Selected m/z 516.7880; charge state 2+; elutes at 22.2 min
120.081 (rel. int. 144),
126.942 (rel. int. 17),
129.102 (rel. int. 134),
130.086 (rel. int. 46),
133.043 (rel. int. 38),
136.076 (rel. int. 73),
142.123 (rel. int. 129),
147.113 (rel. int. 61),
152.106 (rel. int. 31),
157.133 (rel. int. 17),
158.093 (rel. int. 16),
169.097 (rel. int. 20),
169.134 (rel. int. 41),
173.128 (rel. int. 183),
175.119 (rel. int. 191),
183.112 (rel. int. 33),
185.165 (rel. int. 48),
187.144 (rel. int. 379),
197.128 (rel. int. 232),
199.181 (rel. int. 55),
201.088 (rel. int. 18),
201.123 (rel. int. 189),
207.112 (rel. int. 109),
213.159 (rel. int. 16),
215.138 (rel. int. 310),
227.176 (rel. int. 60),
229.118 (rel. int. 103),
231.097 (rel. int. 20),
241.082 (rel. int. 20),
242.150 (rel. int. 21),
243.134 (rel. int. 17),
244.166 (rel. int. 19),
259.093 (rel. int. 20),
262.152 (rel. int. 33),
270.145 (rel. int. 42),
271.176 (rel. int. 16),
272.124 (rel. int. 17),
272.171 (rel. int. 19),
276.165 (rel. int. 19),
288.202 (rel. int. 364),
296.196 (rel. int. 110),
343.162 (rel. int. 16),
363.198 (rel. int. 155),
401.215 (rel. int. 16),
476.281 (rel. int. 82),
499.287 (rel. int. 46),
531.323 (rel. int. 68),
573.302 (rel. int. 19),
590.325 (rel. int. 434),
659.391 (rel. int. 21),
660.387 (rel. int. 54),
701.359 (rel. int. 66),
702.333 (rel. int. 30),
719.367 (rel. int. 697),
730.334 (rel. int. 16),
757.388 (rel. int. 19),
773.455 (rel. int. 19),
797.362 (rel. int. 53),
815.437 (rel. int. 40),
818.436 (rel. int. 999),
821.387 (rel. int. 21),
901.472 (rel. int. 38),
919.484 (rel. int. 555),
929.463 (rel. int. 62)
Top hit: ITVENLSTR, 99%
PTMs: none
Elemental formula: C43H77N13O16
Calculated mass: 1031.5611 Da
Error: +0.3 ppm
Explained intensity: 69%
Bonds covered: 8 of 8
Protein match: Serine/arginine-rich splicing factor 4 (Srsf4, A0A2B4SSW0)
Protein positions: 100-108
Precursor neutral mass: 1031.561 Da
Interpreted peaks:
175.119 → y1
276.165 → y2
363.198 → y3
476.281 → y4
590.325 → y5
719.367 → y6
818.436 → y7
919.484 → y8
215.138 → b2
158.093 → y1-NH3
573.302 → y5-NH3
701.359 → y6-H2O
901.472 → y8-H2O
197.128 → b2-H2O
296.196 → b3-H2O
187.144 → a2
173.128 → internal TV-CO
183.112 → internal TV-H2O
201.123 → internal TV
229.118 → internal VE
343.162 → internal VEN

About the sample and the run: Sample species: Stylophora pistillata. Sample details: material: whole body tissue; treatment: seawater pCO2 ~940 ppm; time: 62 days; medium: seawater at 28 C; method: Q Exactive HF, label-free. Proteolytic enzyme: trypsin. Spectra were acquired by HCD fragmentation.